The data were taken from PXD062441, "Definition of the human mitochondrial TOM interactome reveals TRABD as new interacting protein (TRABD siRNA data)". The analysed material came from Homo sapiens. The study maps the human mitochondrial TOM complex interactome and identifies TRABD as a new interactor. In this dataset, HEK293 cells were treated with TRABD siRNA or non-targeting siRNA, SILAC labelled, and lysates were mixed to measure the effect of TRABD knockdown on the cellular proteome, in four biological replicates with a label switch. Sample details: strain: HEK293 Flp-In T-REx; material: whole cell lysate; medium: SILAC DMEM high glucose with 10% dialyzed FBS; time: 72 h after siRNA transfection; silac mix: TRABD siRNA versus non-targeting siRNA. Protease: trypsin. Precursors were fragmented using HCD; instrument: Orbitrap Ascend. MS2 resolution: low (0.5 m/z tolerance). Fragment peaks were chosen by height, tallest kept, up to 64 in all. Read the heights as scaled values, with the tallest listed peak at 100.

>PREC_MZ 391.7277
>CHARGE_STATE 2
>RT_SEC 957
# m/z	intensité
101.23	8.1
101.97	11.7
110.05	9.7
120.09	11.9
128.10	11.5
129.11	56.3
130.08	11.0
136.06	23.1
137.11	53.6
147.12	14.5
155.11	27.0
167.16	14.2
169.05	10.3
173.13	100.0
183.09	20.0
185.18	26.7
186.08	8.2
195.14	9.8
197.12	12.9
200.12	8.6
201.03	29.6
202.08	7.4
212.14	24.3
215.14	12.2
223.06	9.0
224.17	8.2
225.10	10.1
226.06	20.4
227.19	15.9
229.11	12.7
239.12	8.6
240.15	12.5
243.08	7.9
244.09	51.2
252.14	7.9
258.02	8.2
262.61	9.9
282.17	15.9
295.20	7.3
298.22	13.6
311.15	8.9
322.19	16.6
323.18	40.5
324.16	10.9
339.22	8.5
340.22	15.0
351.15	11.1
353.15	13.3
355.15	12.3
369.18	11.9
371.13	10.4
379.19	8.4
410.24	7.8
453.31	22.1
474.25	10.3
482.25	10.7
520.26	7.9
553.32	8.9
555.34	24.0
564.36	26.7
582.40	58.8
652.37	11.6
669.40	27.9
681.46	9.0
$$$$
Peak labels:
155.11  y1+ +K[Label:13C(6)15N(2)]
212.14  y2+ +G
340.22  y3+ +Q
453.31  y4+ +L
582.40  y5+ +E
681.46  y6+ +V
201.03  b2+ +TV
137.11  y1-H2O+
195.14  y2-NH3+
322.19  y3-H2O+
323.18  y3-NH3+
564.36  y5-H2O+
183.09  b2-H2O+
553.32  b5-H2O+
173.13  a2+
Potential peptides: {"TVELQGK[Label:13C(6)15N(2)]": "99%"}
Modified residues: a heavy SILAC label on K7
Monoisotopic mass: 781.4425 Da
Matched intensity: 41%
Bonds covered: 6 of 6
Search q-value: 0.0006
From protein: Ras-related protein Rab-10 (RAB10, P61026)
Taxon: Homo sapiens
Order taken from the database: none